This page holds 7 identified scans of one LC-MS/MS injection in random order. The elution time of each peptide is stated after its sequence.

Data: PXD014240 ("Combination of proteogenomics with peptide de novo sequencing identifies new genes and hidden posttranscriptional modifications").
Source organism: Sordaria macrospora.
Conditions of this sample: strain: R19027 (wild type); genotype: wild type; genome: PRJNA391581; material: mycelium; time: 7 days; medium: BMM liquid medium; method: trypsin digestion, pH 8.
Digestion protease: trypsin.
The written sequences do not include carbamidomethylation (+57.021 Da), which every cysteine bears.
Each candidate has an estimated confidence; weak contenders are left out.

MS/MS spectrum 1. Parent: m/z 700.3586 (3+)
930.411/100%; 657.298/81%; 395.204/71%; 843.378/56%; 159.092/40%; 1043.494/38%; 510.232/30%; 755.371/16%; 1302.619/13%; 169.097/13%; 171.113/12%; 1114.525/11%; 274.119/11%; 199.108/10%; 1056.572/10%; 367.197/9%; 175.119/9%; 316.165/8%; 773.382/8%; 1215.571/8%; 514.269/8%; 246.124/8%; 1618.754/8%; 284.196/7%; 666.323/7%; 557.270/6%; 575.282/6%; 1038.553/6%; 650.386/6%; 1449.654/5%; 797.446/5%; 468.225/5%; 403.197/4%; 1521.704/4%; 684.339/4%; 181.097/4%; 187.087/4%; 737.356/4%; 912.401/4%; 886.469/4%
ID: LGIPTPAFSTALSWFDGYR (prob. 0.99)
Annotation: 159.092 -> Imm-W; 169.097 -> int. PA; 171.113 -> b2; 175.119 -> y1; 181.097 -> int. PT-H2O; 199.108 -> int. PT; 246.124 -> int. SW-CO; 274.119 -> int. SW; 284.196 -> b3; 316.165 -> int. PAF; 367.197 -> int. PTPA; 395.204 -> y3; 403.197 -> int. PAFS; 510.232 -> y4; 514.269 -> int. PTPAF; 575.282 -> int. PAFSTA; 650.386 -> b7; 657.298 -> y5; 797.446 -> b8; 843.378 -> y6; 912.401 -> y7-H2O; 930.411 -> y7; 1038.553 -> b11-H2O; 1043.494 -> y8; 1056.572 -> b11; 1114.525 -> y9; 1215.571 -> y10; 1302.619 -> y11
Recorded at 108.0 min

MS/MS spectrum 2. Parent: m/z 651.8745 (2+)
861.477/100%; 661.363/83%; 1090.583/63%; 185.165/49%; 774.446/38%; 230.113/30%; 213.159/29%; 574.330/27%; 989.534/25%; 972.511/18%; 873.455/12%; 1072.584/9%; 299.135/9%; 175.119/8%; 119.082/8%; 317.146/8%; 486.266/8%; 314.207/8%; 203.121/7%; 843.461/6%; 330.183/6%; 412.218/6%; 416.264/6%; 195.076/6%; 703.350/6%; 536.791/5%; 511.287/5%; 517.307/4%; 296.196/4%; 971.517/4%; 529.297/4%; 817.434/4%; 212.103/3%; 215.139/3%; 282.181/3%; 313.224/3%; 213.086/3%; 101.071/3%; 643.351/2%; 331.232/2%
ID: VITQSISGTGALR (prob. 0.99)
Annotation: 101.071 -> Imm-Q; 175.119 -> y1; 185.165 -> a2; 212.103 -> int. TQ-H2O; 213.159 -> b2; 215.139 -> int. IT; 230.113 -> int. TQ; 296.196 -> b3-H2O; 299.135 -> int. TQS-H2O; 314.207 -> b3; 317.146 -> int. TQS; 416.264 -> y4; 486.266 -> y10-H2O++; 511.287 -> b5-H2O; 517.307 -> y5; 529.297 -> b5; 536.791 -> y11-H2O++; 574.330 -> y6; 661.363 -> y7; 774.446 -> y8; 843.461 -> y9-H2O; 861.477 -> y9; 971.517 -> y10-H2O; 972.511 -> y10-NH3; 989.534 -> y10; 1090.583 -> y11
Recorded at 34.8 min

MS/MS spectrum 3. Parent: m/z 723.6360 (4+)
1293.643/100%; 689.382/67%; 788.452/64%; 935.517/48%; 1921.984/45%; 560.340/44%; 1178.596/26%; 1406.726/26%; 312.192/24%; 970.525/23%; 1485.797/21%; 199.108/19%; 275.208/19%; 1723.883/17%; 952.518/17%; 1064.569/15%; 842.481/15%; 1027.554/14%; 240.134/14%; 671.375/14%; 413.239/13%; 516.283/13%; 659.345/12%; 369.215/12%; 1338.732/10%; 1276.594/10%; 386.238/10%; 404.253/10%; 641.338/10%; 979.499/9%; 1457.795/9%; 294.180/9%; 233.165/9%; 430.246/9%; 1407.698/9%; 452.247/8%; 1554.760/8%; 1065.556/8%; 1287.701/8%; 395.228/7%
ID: TPITGPFKQPTGLFIN(+0.98)NEFVEGVEKK (prob. 0.90); alternatively TPITGPFKQPTGLFINN(+0.98)EFVEGVEKK (prob. 0.10)
The fragments leave the site open.
Annotation for the leading candidate: 199.108 -> b2; 275.208 -> y2; 294.180 -> b3-H2O; 312.192 -> b3; 369.215 -> int. PITG; 386.238 -> y3-H2O; 395.228 -> b4-H2O; 404.253 -> y3; 413.239 -> b4; 430.246 -> int. GPFK; 452.247 -> b5-H2O; 516.283 -> int. PTGLF; 560.340 -> y5; 641.338 -> y17+++; 671.375 -> y6-H2O; 689.382 -> y6; 788.452 -> y7; 842.481 -> b8; 935.517 -> y8; 952.518 -> b9-H2O; 970.525 -> b9; 1064.569 -> y9; 1178.596 -> y10; 1276.594 -> y11-NH3; 1293.643 -> y11; 1338.732 -> b13; 1406.726 -> y12; 1485.797 -> b14; 1723.883 -> y15; 1921.984 -> y17
Recorded at 71.0 min

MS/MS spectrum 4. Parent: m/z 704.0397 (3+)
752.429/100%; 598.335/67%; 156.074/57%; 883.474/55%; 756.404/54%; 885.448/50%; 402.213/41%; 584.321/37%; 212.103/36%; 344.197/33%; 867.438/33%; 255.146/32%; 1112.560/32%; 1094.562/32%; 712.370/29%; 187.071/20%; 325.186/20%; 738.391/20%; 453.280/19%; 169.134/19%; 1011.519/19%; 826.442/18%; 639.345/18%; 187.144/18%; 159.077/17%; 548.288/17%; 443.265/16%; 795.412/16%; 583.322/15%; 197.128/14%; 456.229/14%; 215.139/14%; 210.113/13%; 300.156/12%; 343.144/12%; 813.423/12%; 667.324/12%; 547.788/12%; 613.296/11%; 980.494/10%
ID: DAIKPNLMQTLEGTPVFVH (prob. 0.99)
Annotation: 156.074 -> y1; 159.077 -> a2; 169.134 -> int. PV-CO; 187.071 -> b2; 187.144 -> int. TL-CO; 197.128 -> int. PV; 212.103 -> int. PN; 215.139 -> int. TL; 255.146 -> y2; 300.156 -> b3; 325.186 -> int. PNL; 344.197 -> int. PVF; 402.213 -> y3; 443.265 -> int. PVFV; 453.280 -> int. IKPN; 456.229 -> int. PNLM; 547.788 -> b10-H2O++; 548.288 -> b10-NH3++; 598.335 -> y5; 639.345 -> b6; 738.391 -> y7-H2O; 752.429 -> b7; 756.404 -> y7; 867.438 -> y8-H2O; 883.474 -> b8; 885.448 -> y8; 1011.519 -> b9; 1094.562 -> b10-H2O; 1112.560 -> b10
Recorded at 80.2 min

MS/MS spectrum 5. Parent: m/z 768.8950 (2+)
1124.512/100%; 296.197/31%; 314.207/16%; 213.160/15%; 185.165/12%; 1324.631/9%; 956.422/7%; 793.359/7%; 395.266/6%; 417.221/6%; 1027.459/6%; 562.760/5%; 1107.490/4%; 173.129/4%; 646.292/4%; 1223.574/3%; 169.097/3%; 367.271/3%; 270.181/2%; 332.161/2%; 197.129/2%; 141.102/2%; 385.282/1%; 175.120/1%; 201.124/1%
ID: VITVPAYFNDNQR (prob. 0.99)
Annotation: 141.102 -> int. PA-CO; 169.097 -> int. PA; 173.129 -> int. TV-CO; 175.120 -> y1; 185.165 -> a2; 197.129 -> int. VP; 201.124 -> int. TV; 213.160 -> b2; 296.197 -> b3-H2O; 314.207 -> b3; 332.161 -> int. PAY; 395.266 -> b4-H2O; 417.221 -> y3; 562.760 -> y9++; 646.292 -> y5; 793.359 -> y6; 956.422 -> y7; 1027.459 -> y8; 1107.490 -> y9-NH3; 1124.512 -> y9; 1223.574 -> y10; 1324.631 -> y11
Recorded at 54.2 min

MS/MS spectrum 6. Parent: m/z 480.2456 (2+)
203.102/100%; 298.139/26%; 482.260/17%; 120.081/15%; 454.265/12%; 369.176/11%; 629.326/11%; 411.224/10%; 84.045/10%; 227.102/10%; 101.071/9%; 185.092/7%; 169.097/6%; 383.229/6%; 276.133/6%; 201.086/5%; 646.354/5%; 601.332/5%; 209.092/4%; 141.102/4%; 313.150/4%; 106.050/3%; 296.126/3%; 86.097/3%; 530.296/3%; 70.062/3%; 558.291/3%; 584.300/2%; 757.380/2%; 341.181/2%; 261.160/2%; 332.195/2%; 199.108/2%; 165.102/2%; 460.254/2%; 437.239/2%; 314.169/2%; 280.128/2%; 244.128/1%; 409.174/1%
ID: APEALFQPS (prob. 0.99)
Annotation: 84.045 -> Imm-E-H2O; 86.097 -> Imm-L/I; 101.071 -> Imm-Q; 106.050 -> y1; 120.081 -> Imm-F; 141.102 -> a2; 169.097 -> b2; 185.092 -> y2-H2O; 199.108 -> int. PE-CO; 201.086 -> int. EA; 203.102 -> y2; 209.092 -> int. PE-H2O; 227.102 -> int. PE; 261.160 -> int. LF; 276.133 -> int. FQ; 280.128 -> b3-H2O; 298.139 -> b3; 313.150 -> y3-H2O; 314.169 -> int. EAL; 332.195 -> int. ALF; 341.181 -> a4; 369.176 -> b4; 411.224 -> int. PEAL; 454.265 -> a5; 460.254 -> int. ALFQ; 482.260 -> b5; 558.291 -> int. PEALF; 601.332 -> a6; 629.326 -> b6; 757.380 -> b7
Recorded at 52.1 min

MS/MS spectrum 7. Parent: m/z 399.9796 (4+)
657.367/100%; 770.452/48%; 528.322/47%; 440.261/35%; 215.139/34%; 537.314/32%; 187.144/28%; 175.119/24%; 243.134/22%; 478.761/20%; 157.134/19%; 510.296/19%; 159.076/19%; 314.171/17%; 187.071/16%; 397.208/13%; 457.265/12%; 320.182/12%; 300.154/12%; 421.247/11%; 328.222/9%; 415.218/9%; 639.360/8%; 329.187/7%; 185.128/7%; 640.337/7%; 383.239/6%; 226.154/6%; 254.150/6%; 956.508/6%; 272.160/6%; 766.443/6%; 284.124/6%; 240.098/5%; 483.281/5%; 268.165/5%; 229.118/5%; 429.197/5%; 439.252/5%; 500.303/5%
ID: TLLEAIDAIEQPKR (prob. 0.99)
Annotation: 157.134 -> int. AI-CO; 159.076 -> int. DA-CO; 175.119 -> y1; 185.128 -> int. AI; 187.071 -> int. DA; 187.144 -> a2; 215.139 -> b2; 226.154 -> int. PK; 229.118 -> int. ID; 243.134 -> int. LE; 300.154 -> int. AID; 314.171 -> int. LEA; 320.182 -> y5-H2O++; 328.222 -> b3; 329.187 -> y5++; 383.239 -> y3-NH3; 421.247 -> y7++; 429.197 -> int. EAID; 439.252 -> b4-H2O; 457.265 -> b4; 478.761 -> y8++; 510.296 -> b5-H2O; 528.322 -> y4; 639.360 -> y5-H2O; 640.337 -> y5-NH3; 657.367 -> y5; 770.452 -> y6; 956.508 -> y8
Recorded at 60.1 min